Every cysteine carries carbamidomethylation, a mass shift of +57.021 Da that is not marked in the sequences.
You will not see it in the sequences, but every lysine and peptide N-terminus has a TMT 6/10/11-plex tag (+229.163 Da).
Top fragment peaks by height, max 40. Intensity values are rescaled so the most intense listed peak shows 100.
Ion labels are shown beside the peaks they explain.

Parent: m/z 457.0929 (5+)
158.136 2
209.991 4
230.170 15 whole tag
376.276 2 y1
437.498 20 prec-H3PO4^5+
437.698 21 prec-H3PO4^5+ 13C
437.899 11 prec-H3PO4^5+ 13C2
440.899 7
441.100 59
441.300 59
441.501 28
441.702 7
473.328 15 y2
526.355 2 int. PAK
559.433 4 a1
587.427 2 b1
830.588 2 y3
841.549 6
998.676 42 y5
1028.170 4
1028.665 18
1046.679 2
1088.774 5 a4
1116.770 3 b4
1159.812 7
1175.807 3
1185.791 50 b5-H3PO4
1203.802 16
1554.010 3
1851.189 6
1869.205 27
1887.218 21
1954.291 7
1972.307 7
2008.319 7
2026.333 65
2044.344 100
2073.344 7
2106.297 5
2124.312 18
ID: KATKS(+79.97)PAKPK
Assignment confidence: 0.99
PTMs: phosphorylation on S5; Elemental formula: C87[13C]20H187N19[15N]5O26P; Monoisotopic mass: 2280.4309 Da; Precursor error: -1.2 ppm; Matched intensity: 28%; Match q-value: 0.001; Source protein: Histone H1.5 (H1-5, P16401); Protein's organism: Homo sapiens; Measured neutral mass: 2280.428 Da; Order not shown by the fragments: A2-K4, P6-A7

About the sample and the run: Sample: Homo sapiens. Recorded for this sample: strain: SPC2 induced pluripotent stem cell line; material: iPSC-derived alveolar epithelial type 2 cells; time: day 113 of differentiation; medium: CK+DCI medium, 3D Matrigel alveolospheres. The digestion used trypsin. Tandem mass spectra were obtained on Q Exactive HF-X. The software merged each recognised isotope cluster into one peak at charge 1.